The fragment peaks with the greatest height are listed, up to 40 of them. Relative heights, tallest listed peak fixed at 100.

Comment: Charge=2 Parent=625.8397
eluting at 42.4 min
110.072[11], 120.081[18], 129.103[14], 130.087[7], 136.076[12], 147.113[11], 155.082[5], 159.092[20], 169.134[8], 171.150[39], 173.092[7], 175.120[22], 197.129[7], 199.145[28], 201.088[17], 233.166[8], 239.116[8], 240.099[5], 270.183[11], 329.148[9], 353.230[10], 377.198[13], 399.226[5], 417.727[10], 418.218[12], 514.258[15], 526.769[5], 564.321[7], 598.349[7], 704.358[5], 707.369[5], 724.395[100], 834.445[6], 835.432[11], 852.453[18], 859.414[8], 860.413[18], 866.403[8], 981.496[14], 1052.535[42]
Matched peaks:
- y1 +R, 175.120
- y3 +AM, 377.198
- y4 +H, 514.258
- y6 +PL, 724.395
- y7 +Q, 852.453
- y8 +E, 981.496
- y9 +A, 1052.535
- y9(2+), 526.769
- b2 +VV, 199.145
- b3 +A, 270.183
- b4 +E, 399.226
- y6-NH3, 707.369
- y7-NH3, 835.432
- y7-NH3(2+), 418.218
- a2, 171.150
- int AE-CO, 173.092
- int AE, 201.088
- int AEQ, 329.148
- Imm-H, 110.072
Rank 1: VVAEQPLHAMR (prob. 99%)
PTMs: none
Cleavages seen: 7 of 10
Source protein: E3 ubiquitin-protein ligase UBR5 (UBR5, O95071)
Position in protein: 2645-2655

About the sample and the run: Taxon: Homo sapiens. The fragmentation method was HCD.